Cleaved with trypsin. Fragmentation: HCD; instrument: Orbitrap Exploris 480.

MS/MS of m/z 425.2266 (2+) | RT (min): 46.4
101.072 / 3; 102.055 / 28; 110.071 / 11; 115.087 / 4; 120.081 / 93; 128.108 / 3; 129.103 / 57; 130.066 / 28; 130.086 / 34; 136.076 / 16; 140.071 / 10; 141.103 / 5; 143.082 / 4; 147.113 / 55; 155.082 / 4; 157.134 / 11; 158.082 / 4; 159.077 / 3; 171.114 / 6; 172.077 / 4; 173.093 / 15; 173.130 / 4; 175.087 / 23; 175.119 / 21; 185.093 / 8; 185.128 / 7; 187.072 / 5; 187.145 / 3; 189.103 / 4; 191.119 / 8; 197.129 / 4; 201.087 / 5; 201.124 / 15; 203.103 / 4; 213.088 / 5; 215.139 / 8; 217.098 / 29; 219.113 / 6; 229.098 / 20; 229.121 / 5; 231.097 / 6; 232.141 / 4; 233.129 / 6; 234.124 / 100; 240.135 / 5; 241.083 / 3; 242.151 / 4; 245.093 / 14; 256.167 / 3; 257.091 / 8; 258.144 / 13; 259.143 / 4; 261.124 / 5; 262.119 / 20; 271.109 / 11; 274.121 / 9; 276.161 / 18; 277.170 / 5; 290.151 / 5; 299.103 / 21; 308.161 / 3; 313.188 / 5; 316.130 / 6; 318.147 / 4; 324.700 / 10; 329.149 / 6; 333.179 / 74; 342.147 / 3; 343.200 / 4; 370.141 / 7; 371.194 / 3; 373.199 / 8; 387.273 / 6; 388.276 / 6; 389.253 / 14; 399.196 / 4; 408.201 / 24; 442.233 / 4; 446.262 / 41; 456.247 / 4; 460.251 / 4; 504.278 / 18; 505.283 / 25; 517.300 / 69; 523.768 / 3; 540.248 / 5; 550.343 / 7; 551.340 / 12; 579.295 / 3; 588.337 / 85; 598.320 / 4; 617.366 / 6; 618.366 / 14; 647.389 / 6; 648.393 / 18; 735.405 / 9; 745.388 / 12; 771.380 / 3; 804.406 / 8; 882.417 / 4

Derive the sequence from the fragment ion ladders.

The precursor, m/z 425.2266 with charge state 2+, has neutral mass 848.439 Da.

From a start of water plus a proton (19.018), the y ions read from the C-terminal end:
y1 147.113: +128.095 = K
y ion 333.179: +186.066 = a gap (could be W, or A + D, or E + G, in either order)
y ion 446.262: +113.083 = L/I
y ion 517.300: +71.038 = A
y ion 588.337: +71.037 = A
y ion 735.405: +147.068 = F
Intact peptide (MH+) less the final y ion: 114.04 = N

That gives NFAAL<186.066>K; these steps do not settle the rest. L = Leu or Ile.

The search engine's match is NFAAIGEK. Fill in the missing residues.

186.066: GE, 186.064 by calculation
Its calculated mass is 848.439 Da, and the precursor gives 848.439.

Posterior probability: 0.99
Peak labels: imm(E) = 102.055; int(AA-CO) = 115.087; imm(F) = 120.081; y1-H2O = 129.103; y1-NH3 = 130.086; int(AA) = 143.082; y1 = 147.113; int(AI-CO) = 157.134; int(GE-CO) = 159.077; int(IG) = 171.114; int(AI) = 185.128; int(GE) = 187.072; int(FA-CO) = 191.119; int(FA) = 219.113; a2 = 234.124; int(AIG) = 242.151; b2-NH3 = 245.093; int(AAI) = 256.167; y2-H2O = 258.144; b2 = 262.119; int(FAA) = 290.151; int(AAIG) = 313.188; b3-NH3 = 316.130; y3 = 333.179; int(AIGE) = 371.194; y4 = 446.262; y5 = 517.300; y6 = 588.337; y7 = 735.405